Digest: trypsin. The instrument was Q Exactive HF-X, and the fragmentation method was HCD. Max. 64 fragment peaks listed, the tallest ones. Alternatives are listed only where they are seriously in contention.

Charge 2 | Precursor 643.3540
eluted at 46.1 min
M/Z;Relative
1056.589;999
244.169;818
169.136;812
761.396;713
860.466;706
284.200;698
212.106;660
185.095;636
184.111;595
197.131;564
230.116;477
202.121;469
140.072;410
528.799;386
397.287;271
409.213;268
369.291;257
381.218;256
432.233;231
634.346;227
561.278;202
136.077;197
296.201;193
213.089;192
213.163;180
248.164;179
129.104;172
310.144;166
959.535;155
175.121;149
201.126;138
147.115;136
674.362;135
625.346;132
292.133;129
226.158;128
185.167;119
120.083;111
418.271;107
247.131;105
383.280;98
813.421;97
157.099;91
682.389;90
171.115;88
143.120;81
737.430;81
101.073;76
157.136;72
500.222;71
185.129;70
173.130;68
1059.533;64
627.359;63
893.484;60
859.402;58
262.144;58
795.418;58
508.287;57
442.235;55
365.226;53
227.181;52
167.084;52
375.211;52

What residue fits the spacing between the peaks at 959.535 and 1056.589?
Peak-to-peak difference 97.054; matches proline (P), residue mass 97.053.

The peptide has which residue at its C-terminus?
K, that is, lysine.

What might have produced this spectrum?
QTPVVSIEGMPK
Match probability: 0.99

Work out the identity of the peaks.
y1	147.115
y2	244.169
y3	375.211
y4	432.233
y5	561.278
y6	674.362
y7	761.396
y8	860.466
y9	959.535
y10	1056.589
y10²⁺	528.799
b2	230.116
y1-H2O	129.104
y2-H2O	226.158
b2-H2O	212.106
b2-NH3	213.089
b3-NH3	310.144
b4-NH3	409.213
b5-NH3	508.287
b9-H2O	893.484
a1	101.073
a2	202.121
p-H2O²⁺	634.346
PV-CO internal	169.136
SI-CO internal	173.130
PV internal	197.131
SI internal	201.126
PVV internal	296.201

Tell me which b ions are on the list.
b2.

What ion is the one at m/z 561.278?
That's y5 at m/z 561.278, in other words the last 5 residues (EGMPK), charge 1+.

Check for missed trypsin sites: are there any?
None were missed.

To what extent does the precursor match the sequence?
The error is +14.5 ppm relative to the theoretical m/z of 643.3447.